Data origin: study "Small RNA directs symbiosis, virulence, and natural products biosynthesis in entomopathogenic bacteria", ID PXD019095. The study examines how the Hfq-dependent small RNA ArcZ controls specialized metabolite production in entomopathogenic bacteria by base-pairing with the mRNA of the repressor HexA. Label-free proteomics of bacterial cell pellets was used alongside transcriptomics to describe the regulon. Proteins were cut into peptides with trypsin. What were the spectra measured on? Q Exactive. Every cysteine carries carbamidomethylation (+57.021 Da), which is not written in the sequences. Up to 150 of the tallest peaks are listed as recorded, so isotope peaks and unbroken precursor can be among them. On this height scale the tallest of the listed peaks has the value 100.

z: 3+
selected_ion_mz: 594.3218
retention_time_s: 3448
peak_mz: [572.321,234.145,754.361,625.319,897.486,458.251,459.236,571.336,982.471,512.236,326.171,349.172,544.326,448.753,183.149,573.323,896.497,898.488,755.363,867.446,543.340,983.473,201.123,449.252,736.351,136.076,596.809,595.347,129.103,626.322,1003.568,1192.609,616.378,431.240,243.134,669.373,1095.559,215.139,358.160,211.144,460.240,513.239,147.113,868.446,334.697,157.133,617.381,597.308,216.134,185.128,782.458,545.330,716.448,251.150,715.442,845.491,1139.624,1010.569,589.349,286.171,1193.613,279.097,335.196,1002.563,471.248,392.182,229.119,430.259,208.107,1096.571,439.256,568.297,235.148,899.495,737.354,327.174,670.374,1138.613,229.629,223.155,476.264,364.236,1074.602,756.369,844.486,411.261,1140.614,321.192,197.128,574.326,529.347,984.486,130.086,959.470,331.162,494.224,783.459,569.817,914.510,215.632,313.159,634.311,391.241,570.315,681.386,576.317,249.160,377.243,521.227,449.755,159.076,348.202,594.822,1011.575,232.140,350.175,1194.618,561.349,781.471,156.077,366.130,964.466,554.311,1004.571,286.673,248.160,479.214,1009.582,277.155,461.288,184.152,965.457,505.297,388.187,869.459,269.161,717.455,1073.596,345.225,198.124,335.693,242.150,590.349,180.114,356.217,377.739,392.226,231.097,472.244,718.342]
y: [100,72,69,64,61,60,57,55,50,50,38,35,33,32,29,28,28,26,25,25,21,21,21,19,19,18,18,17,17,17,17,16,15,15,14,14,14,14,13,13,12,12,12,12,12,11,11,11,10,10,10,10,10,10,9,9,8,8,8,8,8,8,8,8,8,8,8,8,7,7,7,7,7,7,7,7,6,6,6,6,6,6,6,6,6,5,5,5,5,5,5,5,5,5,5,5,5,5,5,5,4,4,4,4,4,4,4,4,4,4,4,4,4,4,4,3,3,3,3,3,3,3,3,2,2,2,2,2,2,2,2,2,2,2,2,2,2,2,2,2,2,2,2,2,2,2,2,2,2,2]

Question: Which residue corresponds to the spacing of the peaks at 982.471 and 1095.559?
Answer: The spacing of 113.088 matches leucine or isoleucine (L/I), whose residue mass is 113.084.

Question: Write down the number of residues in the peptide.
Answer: Length: 15 residues.

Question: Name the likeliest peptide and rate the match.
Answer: QPLHIPLDIELYDSK
Chance of being right: 99%

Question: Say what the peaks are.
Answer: y(1) +K (147.11), y(2) +S (234.15), y(3) +D (349.17), y(4) +Y (512.24), y(5) +L (625.32), y(5)^2 (313.16), y(6) +E (754.36), y(7) +I (867.45), y(8) +D (982.47), y(9) +L (1095.56), y(10) +P (1192.61), y(10)^2 (596.81), b(4) (476.26), b(5) +I (589.35), b(8) +PLD (914.51), y(1)-18 (129.10), y(1)-17 (130.09), y(2)-18 (216.13), y(3)-18 (331.16), y(4)-18 (494.22), y(6)-18 (736.35), y(8)-18 (964.47), b(2)-18 (208.11), b(3)-18 (321.19), b(4)-18 (458.25), b(4)-17 (459.24), b(4)-18^2 (229.63), b(5)-18 (571.34), b(5)-17 (572.32), b(5)-18^2 (286.17), b(6)-17 (669.37), b(6)-18^2 (334.70), b(7)-18 (781.47), b(7)-17 (782.46), b(7)-18^2 (391.24), b(8)-18 (896.50), b(8)-17 (897.49), b(8)-18^2 (448.75), b(9)-18 (1009.58), b(9)-17 (1010.57), b(9)-18^2 (505.30), b(10)-18^2 (569.82), a(2) (198.12), a(5) (561.35), internal-PL-28 (183.15), internal-LD-28 (201.12), internal-PL (211.14), internal-IE-28 (215.14), internal-LH-28 (223.16), internal-LD (229.12), internal-IE (243.13), internal-LY-28 (249.16), internal-LH (251.15), internal-LY (277.16), internal-YD (279.10), internal-PLD (326.17), internal-PLH (348.20), internal-IEL (356.22), internal-DIE (358.16), internal-LHI (364.24), internal-YDS (366.13), internal-LYD (392.18), internal-IPLD (439.26), internal-PLHI (461.29), internal-LDIE (471.25), internal-LYDS (479.21), internal-ELYD (521.23), internal-PLDIE (568.30), internal-PLDIEL (681.39), immonium Y (136.08), internal-PL-28 iso1 (184.15), y(2) iso1 (235.15), b(5)-18^2 iso1 (286.67), internal-PLD iso1 (327.17), b(6)-18^2 iso1 (335.20), b(6)-18^2 iso2 (335.69), y(3) iso1 (350.18), b(8)-18^2 iso1 (449.25), b(8)-18^2 iso2 (449.76), b(4)-17 iso1 (460.24), internal-LDIE iso1 (472.24), y(4) iso1 (513.24), b(10)-18^2 iso1 (570.32), b(5)-17 iso1 (573.32), b(5)-17 iso2 (574.33), b(5) iso1 (590.35), y(10)^2 iso1 (597.31), y(5) iso1 (626.32), b(6)-17 iso1 (670.37), y(6)-18 iso1 (737.35), y(6) iso1 (755.36), y(6) iso2 (756.37), b(7)-17 iso1 (783.46), y(7) iso1 (868.45), y(7) iso2 (869.46), b(8)-17 iso1 (898.49), b(8)-17 iso2 (899.50), y(8)-18 iso1 (965.46), y(8) iso1 (983.47), y(8) iso2 (984.49), b(9)-17 iso1 (1011.58), y(9) iso1 (1096.57), y(10) iso1 (1193.61), y(10) iso2 (1194.62)